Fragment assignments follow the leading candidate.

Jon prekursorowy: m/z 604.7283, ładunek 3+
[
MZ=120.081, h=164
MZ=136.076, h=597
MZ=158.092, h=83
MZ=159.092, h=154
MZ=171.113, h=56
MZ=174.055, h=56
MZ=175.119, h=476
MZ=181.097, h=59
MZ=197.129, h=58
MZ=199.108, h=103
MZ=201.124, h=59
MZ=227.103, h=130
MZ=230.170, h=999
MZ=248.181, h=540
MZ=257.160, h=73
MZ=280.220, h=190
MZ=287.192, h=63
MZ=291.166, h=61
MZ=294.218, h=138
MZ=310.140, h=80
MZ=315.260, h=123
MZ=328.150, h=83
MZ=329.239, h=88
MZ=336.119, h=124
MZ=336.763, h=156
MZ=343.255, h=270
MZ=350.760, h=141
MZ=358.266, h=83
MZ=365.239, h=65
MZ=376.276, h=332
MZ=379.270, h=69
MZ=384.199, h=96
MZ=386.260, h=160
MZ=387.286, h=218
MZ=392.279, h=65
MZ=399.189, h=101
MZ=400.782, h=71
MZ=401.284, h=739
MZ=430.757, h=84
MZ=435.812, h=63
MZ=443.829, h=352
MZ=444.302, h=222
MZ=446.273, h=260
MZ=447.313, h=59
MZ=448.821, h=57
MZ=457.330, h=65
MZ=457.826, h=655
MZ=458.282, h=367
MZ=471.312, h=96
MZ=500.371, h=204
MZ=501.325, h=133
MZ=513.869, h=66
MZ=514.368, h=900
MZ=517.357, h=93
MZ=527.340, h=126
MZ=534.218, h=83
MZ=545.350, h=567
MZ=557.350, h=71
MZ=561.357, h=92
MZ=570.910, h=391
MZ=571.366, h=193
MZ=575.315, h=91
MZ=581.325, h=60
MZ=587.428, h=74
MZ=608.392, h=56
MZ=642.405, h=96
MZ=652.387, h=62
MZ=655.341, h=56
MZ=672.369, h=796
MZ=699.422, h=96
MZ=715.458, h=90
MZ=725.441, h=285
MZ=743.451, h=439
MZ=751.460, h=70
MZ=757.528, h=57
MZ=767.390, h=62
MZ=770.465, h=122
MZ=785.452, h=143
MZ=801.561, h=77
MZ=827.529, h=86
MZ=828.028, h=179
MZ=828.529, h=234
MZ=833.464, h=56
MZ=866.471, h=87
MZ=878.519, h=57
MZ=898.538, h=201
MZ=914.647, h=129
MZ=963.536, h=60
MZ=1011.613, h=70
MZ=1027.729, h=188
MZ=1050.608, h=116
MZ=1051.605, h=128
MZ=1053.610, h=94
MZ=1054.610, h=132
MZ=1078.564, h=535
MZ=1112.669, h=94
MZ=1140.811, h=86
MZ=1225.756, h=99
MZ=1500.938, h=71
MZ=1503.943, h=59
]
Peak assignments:
* 175.119 = y1 +R
* 446.273 = y4 +TAV
* 575.315 = y5 +E
* 672.369 = y6 +P
* 785.452 = y7 +I
* 898.538 = y8 +L
* 1011.613 = y9 +L
* 1112.669 = y10 +T
* 1225.756 = y11 +L
* 587.428 = b1 +[+229.1629]-K[+229.1629]
* 294.218 = b1^2
* 350.760 = b2^2 +L
* 801.561 = b3 +T
* 401.284 = b3^2
* 914.647 = b4 +L
* 457.826 = b4^2
* 1027.729 = b5 +L
* 514.368 = b5^2
* 1140.811 = b6 +I
* 570.910 = b6^2
* 158.092 = y1-NH3
* 257.160 = y2-NH3
* 655.341 = y6-NH3
* 392.279 = b3-H2O^2
* 448.821 = b4-H2O^2
* 310.140 = internal-PET-H2O
* 328.150 = internal-PET
* 399.189 = internal-PETA
* 230.170 = intact tag
Sequences that fit:
1. [+229.1629]-K[+229.1629]LTLLIPETAVR: 0.99
Modifications: a TMT 6/10/11-plex tag on the N-terminus and a TMT 6/10/11-plex tag on K1
Chemical formula: C78[13C]8H152N18[15N]2O21
Monoisotopic mass: 1811.1650 Da
Precursor mass error: -1.1 ppm
Share of listed intensity explained: 41%
From protein: Ubiquitin carboxyl-terminal hydrolase 34 (USP34, Q70CQ2)
Position in protein: 1659-1670
Neutral mass: 1811.163 Da

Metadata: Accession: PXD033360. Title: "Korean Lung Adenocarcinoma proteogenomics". Source species: Homo sapiens. Sample details: material: lung tissue; clinical group: never-smoker lung adenocarcinoma without EGFR or ALK alteration; extract: tryptic peptides, high-pH reversed-phase fraction, global proteome; fraction: 7. Protease for the digest: trypsin. Recorded with HCD fragmentation (instrument: Q Exactive).